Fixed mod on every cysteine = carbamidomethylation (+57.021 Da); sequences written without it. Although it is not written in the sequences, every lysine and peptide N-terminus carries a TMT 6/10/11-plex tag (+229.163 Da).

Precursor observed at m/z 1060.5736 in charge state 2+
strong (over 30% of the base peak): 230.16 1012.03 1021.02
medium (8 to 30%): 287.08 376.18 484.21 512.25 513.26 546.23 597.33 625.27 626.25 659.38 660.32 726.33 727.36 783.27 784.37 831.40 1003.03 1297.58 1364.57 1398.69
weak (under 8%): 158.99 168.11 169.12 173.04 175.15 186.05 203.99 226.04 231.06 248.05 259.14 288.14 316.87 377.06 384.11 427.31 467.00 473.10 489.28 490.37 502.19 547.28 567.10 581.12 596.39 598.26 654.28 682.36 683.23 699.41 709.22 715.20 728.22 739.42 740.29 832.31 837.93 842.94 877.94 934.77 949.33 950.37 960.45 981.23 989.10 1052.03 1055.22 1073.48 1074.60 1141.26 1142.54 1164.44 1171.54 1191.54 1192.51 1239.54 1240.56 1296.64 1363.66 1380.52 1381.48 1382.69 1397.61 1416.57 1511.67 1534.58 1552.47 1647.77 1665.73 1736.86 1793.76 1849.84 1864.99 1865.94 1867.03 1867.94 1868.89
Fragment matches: 376.18 = y1, 489.28 = y2, 546.23 = y3, 659.38 = y4, 831.40 = y6, 960.45 = y7, 1073.48 = y8, 1240.56 = y9, 1736.86 = y14, 287.08 = b1, 384.11 = b2, 512.25 = b3, 625.27 = b4, 726.33 = b5, 783.27 = b6, 1239.54 = y10-H3PO4, 1296.64 = y11-H3PO4, 1397.61 = y12-H3PO4, 699.41 = y12-H3PO4(2+), 709.22 = b5-NH3, 949.33 = b8-H3PO4, 1191.54 = b10-H3PO4, 1363.66 = b12-H3PO4, 259.14 = a1, 484.21 = a3, 597.33 = a4, 1012.03 = prec-H3PO4(2+), 377.06 = y1 M+1, 626.25 = b4 M+1, 832.31 = y6 M+1, 950.37 = b8-H3PO4 M+1, 1192.51 = b10-H3PO4 M+1
Best match: GPQITGPS[+79.9663]LEGDLGLK (0.99)
Modifications: phosphorylation on S8; Monoisotopic mass: 2119.1332 Da; Mass error: -0.3 ppm; Backbone bonds with an ion: 14 of 15; From protein: Neuroblast differentiation-associated protein AHNAK (AHNAK, Q09666); Residues: 372-387; Neutral mass: 2119.133 Da; Residues whose order the peaks leave open: G11-D12

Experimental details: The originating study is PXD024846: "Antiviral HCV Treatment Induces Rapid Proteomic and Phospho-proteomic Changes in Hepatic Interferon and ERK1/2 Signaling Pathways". Origin (species): Homo sapiens. Experimental condition: material: liver biopsy; clinical group: chronic hepatitis C virus infection; treatment: before and after direct-acting antiviral therapy mixed in TMT plex. Spectrometer: Orbitrap Fusion. The fragment scans are low resolution (about ±0.5 m/z).